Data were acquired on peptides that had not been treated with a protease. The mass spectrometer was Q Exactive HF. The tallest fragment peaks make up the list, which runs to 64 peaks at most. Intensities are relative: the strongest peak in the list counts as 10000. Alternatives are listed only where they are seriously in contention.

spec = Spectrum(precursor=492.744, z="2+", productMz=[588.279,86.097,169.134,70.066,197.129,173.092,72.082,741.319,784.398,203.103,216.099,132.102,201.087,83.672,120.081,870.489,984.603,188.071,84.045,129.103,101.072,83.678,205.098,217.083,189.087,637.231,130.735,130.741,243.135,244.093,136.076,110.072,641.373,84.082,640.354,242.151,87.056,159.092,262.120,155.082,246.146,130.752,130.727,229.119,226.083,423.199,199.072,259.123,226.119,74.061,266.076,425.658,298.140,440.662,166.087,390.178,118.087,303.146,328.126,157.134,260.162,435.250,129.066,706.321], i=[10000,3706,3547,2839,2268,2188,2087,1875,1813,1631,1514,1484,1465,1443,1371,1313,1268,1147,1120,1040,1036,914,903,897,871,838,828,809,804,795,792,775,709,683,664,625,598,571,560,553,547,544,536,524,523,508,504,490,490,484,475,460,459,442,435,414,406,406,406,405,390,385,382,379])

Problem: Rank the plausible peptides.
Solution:
1. AEPVPTSHF - 0.99

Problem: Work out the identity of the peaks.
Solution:
* 70.07 = imm. P
* 72.08 = imm. V
* 74.06 = imm. T
* 84.05 = imm. E-H2O
* 110.07 = imm. H
* 120.08 = imm. F
* 166.09 = y1
* 173.09 = a2
* 201.09 = b2
* 298.14 = b3
* 303.15 = y2
* 390.18 = y3
* 423.20 = internal PTSH
* 588.28 = y5
* 784.40 = y7

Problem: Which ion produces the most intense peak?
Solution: m/z 588.279 is identified as y5, representing the last 5 residues (PTSHF), charge 1+.

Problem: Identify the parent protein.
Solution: Nck-associated protein 5-like (NCKAP5L, Q9HCH0), residues 1104 to 1112.